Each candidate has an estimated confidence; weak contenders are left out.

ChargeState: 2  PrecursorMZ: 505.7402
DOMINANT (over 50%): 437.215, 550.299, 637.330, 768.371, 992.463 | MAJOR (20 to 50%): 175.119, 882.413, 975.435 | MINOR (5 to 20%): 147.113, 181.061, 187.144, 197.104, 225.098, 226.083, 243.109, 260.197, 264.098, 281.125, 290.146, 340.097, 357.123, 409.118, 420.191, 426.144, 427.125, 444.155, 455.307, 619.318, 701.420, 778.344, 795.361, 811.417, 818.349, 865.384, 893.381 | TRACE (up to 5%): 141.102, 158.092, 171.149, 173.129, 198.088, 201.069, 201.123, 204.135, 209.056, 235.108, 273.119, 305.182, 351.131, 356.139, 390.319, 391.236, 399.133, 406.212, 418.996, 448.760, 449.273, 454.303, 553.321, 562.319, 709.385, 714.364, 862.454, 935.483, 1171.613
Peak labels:
  158.092 y1-NH3+
  173.129 SL-CO internal
  175.119 y1+
  201.123 SL internal
  225.098 b2-H2O+
  226.083 b2-NH3+
  243.109 b2+
  273.119 y2-NH3+
  290.146 y2+
  356.139 b3-H2O+
  357.123 b3-NH3+
  420.191 y3-NH3+
  437.215 y3+
  444.155 b4-NH3+
  550.299 y4+
  619.318 y5-H2O+
  637.330 y5+
  768.371 y6+
  818.349 b7-H2O+
  865.384 y7-NH3+
  882.413 y7+
Match: QNMSLFDR
Reliability: firm
Competing matches: n/a
PTMs: none
Calculated mass: 1009.4651 Da
Intensity explained: 59%

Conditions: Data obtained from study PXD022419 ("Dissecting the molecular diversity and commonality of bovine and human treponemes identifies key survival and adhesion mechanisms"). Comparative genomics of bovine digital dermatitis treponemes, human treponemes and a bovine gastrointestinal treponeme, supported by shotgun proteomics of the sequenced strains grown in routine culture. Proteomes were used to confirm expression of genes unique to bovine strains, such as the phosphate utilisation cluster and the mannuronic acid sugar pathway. The sample: organism: Treponema phagedenis; material: cell pellet. Digestion was done with trypsin. Acquired on Q Exactive.